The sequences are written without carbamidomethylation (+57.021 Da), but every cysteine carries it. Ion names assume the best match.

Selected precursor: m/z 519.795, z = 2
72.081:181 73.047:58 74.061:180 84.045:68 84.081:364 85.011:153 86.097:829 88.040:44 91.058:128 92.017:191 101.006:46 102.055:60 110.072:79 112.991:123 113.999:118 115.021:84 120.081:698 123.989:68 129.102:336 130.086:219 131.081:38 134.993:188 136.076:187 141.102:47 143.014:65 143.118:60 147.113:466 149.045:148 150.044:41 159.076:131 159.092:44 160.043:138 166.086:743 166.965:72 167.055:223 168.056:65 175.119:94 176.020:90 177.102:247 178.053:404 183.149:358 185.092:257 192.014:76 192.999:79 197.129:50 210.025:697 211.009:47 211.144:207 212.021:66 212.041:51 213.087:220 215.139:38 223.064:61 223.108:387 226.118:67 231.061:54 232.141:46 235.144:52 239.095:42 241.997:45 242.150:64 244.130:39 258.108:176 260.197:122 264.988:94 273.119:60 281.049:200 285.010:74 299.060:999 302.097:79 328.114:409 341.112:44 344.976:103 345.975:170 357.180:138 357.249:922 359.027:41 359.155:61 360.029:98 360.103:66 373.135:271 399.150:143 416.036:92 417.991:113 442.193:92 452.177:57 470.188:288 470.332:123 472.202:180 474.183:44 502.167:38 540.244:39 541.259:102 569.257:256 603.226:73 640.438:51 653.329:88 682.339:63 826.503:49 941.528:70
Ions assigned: y3 at 357.249, L/I immonium at 86.097, y1 at 147.113, b3 at 328.114, K-NH3 immonium at 84.081, y1-H2O at 129.102, b5 at 470.188, int DDAA at 373.135, a2 at 185.092, b6 at 569.257, b2 at 213.087, y1-NH3 at 130.086, V immonium at 72.081, int DAA at 258.108, b4 at 399.150, y4 at 470.332, y2 at 260.197, a6 at 541.259, a5 at 442.193, int DDA at 302.097, y9 at 941.528, int AAV at 242.150, b7 at 682.339, b5-H2O at 452.177, y6 at 640.438, y8 at 826.503, D immonium at 88.040
Assignment: PDDAAVIPIK
Reliability: 0.99
Other contenders: none
Mods: none | Explained intensity: 38% | Backbone bonds with an ion: 9 of 9 | Taxon: Homo sapiens | Observed mass: 1037.575 Da | Peptide ends: one end was not made by the enzyme | Residues whose order the peaks leave open: none

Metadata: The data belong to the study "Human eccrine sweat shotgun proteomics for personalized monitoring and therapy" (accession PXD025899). The sample is from Homo sapiens. The sample: material: eccrine sweat; clinical group: healthy. Protein cleavage by trypsin. Measured on Q Exactive Plus. Charge deconvolution was applied to those fragments whose charge was readable.